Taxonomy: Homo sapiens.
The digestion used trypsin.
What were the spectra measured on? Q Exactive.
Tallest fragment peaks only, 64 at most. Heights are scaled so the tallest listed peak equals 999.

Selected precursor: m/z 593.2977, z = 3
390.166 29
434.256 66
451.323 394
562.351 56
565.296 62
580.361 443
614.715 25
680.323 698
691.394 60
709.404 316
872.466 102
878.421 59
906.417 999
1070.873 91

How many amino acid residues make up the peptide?
9 residues in total.

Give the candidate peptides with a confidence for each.
#1 (+304.21)-EMDPEYEEK(+304.21): very high

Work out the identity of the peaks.
451.323: y1
580.361: y2
709.404: y3
872.466: y4
434.256: b1
565.296: b2
680.323: b3
906.417: b5
562.351: y2-H2O
691.394: y3-H2O
878.421: a5
390.166: int. PEY

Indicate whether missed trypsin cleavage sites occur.
None present.